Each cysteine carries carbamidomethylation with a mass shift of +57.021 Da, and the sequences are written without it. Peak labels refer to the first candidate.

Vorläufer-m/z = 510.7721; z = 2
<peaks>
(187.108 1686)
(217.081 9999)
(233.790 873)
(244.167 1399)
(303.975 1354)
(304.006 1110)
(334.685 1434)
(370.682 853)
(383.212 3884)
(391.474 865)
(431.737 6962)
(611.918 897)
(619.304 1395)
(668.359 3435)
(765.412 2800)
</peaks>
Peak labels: {"244.17": "y(2)", "668.36": "y(6)", "334.69": "y(6)++", "765.41": "y(7)", "383.21": "y(7)++", "431.74": "y(8)++"}
Likeliest peptide: SAPPPPTEPK 90%
Mods: none | Calculated monoisotopic mass: 1019.5288 Da | Precursor mass error: +0.9 ppm | Bonds covered: 4 of 9 | From protein: Gamma-aminobutyric acid receptor subunit alpha-1 (gabra1, A0A8M3ALU6) | Protein positions: 403-412 | Observed mass: 1019.530 Da | Order taken from the database: S1-A2, P5-E8, P9-K10

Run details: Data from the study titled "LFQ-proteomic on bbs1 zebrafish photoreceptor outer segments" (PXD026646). Sample organism: Danio rerio. Outer segments isolated from dissected retinae, sucrose gradient enrichment, iST kit digestion (trypsin), iRT spike-in; nanoLC C18 (M-Class) on Q Exactive HF-X, DDA top20 HCD, label-free quantification. Sample conditions: material: photoreceptor outer segments (retina); genotype: wild type sibling; time: adult, 5 months; extract: sucrose gradient enriched outer segments. The digest was prepared with trypsin. These are HCD spectra.